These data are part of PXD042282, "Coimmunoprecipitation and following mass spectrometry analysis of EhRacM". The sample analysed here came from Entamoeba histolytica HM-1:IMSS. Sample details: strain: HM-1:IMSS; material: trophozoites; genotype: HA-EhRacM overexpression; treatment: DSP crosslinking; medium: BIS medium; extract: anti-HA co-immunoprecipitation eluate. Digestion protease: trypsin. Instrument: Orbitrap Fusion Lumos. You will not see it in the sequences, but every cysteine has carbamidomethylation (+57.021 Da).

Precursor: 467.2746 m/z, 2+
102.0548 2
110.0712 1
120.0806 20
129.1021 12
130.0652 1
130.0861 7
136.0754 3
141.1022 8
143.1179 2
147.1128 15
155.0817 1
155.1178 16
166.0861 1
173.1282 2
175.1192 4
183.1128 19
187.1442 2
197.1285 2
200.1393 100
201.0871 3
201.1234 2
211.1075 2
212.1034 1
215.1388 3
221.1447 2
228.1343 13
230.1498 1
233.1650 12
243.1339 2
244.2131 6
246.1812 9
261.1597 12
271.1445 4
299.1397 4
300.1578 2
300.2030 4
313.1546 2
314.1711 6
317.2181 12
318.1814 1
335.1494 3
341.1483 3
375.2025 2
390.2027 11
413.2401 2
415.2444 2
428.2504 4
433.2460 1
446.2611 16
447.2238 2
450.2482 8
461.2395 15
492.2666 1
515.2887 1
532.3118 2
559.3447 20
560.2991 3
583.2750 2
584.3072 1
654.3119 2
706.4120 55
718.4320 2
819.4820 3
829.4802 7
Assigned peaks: y1 +K (147.1128), y2 +V (246.1812), y3 +A (317.2181), y4 +E (446.2611), y5 +I (559.3447), y6 +F (706.4120), b2 +NI (228.1343), b3 +F (375.2025), y1-18 (129.1021), y1-17 (130.0861), y4-18 (428.2504), b2-17 (211.1075), a2 (200.1393), internal-EA (201.0871), internal-IE-28 (215.1388), internal-IF-28 (233.1650), internal-IE (243.1339), internal-IF (261.1597), internal-EAV (300.1578), internal-IEA (314.1711), internal-FIE (390.2027), internal-IEAV (413.2401), internal-FIEA (461.2395), E immonium (102.0548), F immonium (120.0806)
Best match: NIFIEAVK (confidence 0.99)
Modified residues: none
Precursor error: +1.6 ppm
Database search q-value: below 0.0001
Protein: NAD(FAD)-dependent dehydrogenase, putative (EHI_099700, C4M6H3)
Species: Entamoeba histolytica
Stretches of unproven order: N1-I2